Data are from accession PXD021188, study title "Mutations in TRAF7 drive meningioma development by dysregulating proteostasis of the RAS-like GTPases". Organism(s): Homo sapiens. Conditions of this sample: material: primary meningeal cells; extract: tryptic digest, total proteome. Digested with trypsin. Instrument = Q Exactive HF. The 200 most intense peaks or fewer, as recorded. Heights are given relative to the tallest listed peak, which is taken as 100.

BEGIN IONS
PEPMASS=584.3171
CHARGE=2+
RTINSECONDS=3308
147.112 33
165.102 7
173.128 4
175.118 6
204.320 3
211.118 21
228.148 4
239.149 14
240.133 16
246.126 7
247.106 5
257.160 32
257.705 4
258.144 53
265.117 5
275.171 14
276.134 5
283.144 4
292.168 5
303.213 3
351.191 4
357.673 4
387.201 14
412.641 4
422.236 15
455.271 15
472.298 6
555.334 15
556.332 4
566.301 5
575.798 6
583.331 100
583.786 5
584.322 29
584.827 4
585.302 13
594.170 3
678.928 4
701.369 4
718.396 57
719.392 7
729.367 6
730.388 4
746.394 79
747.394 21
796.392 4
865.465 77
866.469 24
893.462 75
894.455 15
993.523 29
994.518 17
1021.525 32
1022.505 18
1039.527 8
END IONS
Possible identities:
1. ARLNQYFQK (prob. 99%)
PTMs: none | Molecular formula: C53H82N16O14 | Monoisotopic mass: 1166.6196 Da | Mass error: +0.0 ppm | Protein's organism: Homo sapiens | Order taken from the database: A1-R2, L3-N4
Explained peaks: y1 at 147.112 | y2 at 275.171 | y3 at 422.236 | b2 at 228.148 | b4 at 455.271 | b5 2+ at 292.168 | b6 at 746.394 | b7 at 893.462 | b8 at 1021.525 | y2-H2O at 257.160 | y2-NH3 at 258.144 | b2-NH3 at 211.118 | b5-NH3 at 566.301 | b6-NH3 at 729.367 | a6 at 718.396 | a7 at 865.465 | a8 at 993.523 | p-NH3 2+ at 575.798 | internal FQ at 276.134 | b6 isotope at 747.394 | a7 isotope at 866.469 | a8 isotope at 994.518